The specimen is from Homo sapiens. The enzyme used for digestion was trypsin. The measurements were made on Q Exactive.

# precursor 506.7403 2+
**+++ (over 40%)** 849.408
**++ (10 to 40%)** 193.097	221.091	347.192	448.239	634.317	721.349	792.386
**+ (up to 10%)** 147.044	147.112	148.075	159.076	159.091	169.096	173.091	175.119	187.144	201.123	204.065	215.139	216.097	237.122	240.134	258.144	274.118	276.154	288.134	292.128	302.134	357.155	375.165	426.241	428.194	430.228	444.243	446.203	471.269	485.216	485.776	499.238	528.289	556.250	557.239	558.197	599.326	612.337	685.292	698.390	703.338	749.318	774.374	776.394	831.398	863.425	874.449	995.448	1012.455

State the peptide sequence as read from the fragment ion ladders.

The precursor m/z of 506.7403 at charge 2+ translates to a neutral mass of 1011.466 Da.

y ions, from the C-terminus, starting at water plus a proton (19.018):
y1 147.112: +128.094 = K
y2 276.154: +129.042 = E
y3 347.192: +71.038 = A
y4 448.239: +101.047 = T
y5 634.317: +186.078 = W
y6 721.349: +87.032 = S
y7 792.386: +71.037 = A
y8 849.408: +57.022 = G
The last y ion falls 163.07 short of MH+, which corresponds to Y

b-ion series, N-terminus onward, starting at 1.007 (a proton):
b2 221.091: +220.084 = a gap that may be G + Y (this step gives no order)
b3 292.128: +71.037 = A

Peptide matched to the spectrum: YGASWTAEK, computed mass 1011.466 Da.

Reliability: 0.99
Fragment assignments:
147.112: y1
159.076: int AS
159.091: W immonium
173.091: int TA
193.097: a2
216.097: int GAS
221.091: b2
258.144: y2-H2O
274.118: b3-H2O
276.154: y2
288.134: int WT
292.128: b3
302.134: int TAE
347.192: y3
357.155: int SWT-H2O
375.165: int SWT
430.228: y4-H2O
446.203: int ASWT
448.239: y4
634.317: y5
703.338: y6-H2O
721.349: y6
774.374: y7-H2O
792.386: y7
831.398: y8-H2O
849.408: y8